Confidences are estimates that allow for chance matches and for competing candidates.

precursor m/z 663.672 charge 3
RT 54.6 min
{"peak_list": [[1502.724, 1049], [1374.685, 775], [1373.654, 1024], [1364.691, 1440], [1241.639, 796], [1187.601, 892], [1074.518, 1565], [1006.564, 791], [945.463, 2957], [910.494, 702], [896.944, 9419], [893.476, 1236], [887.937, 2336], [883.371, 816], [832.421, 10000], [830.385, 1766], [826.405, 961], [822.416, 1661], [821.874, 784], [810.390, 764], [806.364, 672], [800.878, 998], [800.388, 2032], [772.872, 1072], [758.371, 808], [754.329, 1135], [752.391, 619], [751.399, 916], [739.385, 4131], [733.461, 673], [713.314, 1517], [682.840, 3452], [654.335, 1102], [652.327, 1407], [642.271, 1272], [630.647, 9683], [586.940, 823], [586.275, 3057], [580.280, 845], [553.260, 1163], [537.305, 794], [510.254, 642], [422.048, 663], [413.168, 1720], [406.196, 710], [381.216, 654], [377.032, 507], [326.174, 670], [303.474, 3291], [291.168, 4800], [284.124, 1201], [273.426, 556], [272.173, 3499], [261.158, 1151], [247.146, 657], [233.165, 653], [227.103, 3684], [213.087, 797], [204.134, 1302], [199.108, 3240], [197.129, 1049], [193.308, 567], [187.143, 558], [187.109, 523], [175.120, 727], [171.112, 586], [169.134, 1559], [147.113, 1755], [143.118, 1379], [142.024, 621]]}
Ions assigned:
147.113: y(1) +K
204.134: y(2) +G
291.168: y(3) +S
406.196: y(4) +D
553.260: y(5) +F
654.335: y(11)(2+)
1364.691: y(12) +G
682.840: y(12)(2+)
739.385: y(13)(2+) +L
832.421: y(15)(2+) +GE
896.944: y(16)(2+) +E
945.463: y(17)(2+) +P
630.647: y(17)(3+)
197.129: b(2) +VP
326.174: b(3) +E
187.109: y(2)-NH3
887.937: y(16)-H2O(2+)
169.134: a(2)
143.118: internal LG-CO
171.112: internal LG
199.108: internal PE-CO
227.103: internal PE
284.124: internal PEG
413.168: internal PEGE
Matches:
* VPEGELGEQLRLDFDSGK, 0.99
Formula: C86H137N23O31 | Calculated monoisotopic mass: 1987.9851 Da | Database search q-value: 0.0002 | Protein match: Eukaryotic translation initiation factor 5A (eEF5, Q9GU68) | Observed mass: 1987.994 Da

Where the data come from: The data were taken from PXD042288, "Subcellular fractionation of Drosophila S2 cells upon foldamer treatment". Organism of origin: Drosophila melanogaster. The sample: material: cultured cells; medium: Schneider's Drosophila medium; time: 48 h. Proteolytic enzyme: trypsin. For these measurements the instrument was Q Exactive HF and fragmentation was done by HCD.